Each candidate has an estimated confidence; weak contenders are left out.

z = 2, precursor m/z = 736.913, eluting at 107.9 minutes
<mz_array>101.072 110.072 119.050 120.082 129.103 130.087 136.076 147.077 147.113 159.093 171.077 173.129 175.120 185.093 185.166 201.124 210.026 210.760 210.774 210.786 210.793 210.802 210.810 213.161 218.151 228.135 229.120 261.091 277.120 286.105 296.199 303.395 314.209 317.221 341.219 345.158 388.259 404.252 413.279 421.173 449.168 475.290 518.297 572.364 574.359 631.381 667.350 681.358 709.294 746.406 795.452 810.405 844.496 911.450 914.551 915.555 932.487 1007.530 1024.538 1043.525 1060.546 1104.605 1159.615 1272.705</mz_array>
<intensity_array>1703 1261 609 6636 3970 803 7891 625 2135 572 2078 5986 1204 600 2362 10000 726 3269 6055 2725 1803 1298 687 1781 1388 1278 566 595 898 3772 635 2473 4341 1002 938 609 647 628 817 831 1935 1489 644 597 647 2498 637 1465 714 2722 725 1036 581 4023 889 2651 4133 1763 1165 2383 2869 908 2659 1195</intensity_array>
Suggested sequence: TVIVQWDGVSAVAK
Conf.: 99%
Mods: none; Backbone bonds with an ion: 12 of 13; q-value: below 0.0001; Source protein: Regucalcin (smp-30, H8F4T3); Taxon: Drosophila melanogaster; Order not shown by the fragments: T1-V2
Peak assignments:
  101.07 Imm-Q
  129.10 y1-H2O
  130.09 y1-NH3
  147.11 y1
  159.09 Imm-W
  173.13 a2
  201.12 b2
  218.15 y2
  296.20 b3-H2O
  314.21 b3
  317.22 y3
  341.22 int(IVQ)
  388.26 y4
  413.28 b4
  475.29 y5
  574.36 y6
  631.38 y7
  746.41 y8
  932.49 y9
  1043.53 y10-NH3
  1060.55 y10
  1159.62 y11
  1272.71 y12

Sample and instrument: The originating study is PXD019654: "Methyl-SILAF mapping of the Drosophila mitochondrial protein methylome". Species: Drosophila melanogaster. Protein digestion was performed with trypsin. Peptide fragmentation: HCD.